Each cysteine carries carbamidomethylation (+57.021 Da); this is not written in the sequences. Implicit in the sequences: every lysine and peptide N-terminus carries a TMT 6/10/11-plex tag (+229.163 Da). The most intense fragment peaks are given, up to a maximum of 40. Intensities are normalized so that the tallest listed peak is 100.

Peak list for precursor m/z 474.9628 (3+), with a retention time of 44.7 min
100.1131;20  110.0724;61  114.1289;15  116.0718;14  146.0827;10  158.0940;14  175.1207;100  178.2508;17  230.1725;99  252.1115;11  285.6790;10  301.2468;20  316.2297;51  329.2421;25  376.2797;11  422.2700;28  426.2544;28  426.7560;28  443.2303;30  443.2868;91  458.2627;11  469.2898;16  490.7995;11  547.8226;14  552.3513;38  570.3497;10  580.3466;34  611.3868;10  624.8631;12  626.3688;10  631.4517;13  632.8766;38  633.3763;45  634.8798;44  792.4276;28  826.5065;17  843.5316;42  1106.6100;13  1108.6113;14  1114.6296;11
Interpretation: VNHPDKVR (confident, 99%)
PTMs: only the fixed ones
Formula: C57[13C]8H109N17[15N]2O16
Calculated monoisotopic mass: 1421.8509 Da
Share of listed intensity explained: 65%
Bonds covered: 5 of 7
Protein's organism: Desulfitobacterium hafniense
Neutral mass: 1421.867 Da
Order not fixed by the main ion series: P4-D5, K6-V7
Labelled peaks: imm H = 110.0724 | y1-NH3 = 158.0940 | y1 = 175.1207 | tag ion = 230.1725 | int. NH = 252.1115 | a1 = 301.2468 | y3++ = 316.2297 | b1 = 329.2421 | y5++ = 422.2700 | b2 = 443.2868 | parent-NH3+++ = 469.2898 | y6++ = 490.7995 | y7++ = 547.8226 | a3 = 552.3513 | int. PDK = 570.3497 | b3 = 580.3466 | y3 = 631.4517 | b5 = 792.4276 | y5-NH3 = 826.5065 | y5 = 843.5316

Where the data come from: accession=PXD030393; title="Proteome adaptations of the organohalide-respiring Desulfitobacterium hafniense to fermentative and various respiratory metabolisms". The biological source of the sample is Desulfitobacterium hafniense DCB-2. Desulfitobacterium hafniense strain DCB-2 was grown in six conditions (pyruvate fermentation and five respiratory combinations of electron donors: pyruvate, lactate, H2; and acceptors: fumarate, the organohalide 3-chloro-4-hydroxyphenylacetate) to identify proteins linked to each energy metabolism. Triplicate cultures (18 samples) were split over two TMT10plex sets with a pooled bridge channel, each set fractionated into 12 OFF-Gel fractions. Experimental condition: strain: DCB-2; material: cells; extract: OFF-Gel peptide fraction; fraction: 12. Digestion enzyme: trypsin. Peptides were fragmented with HCD and the spectra were recorded on Orbitrap Fusion Lumos.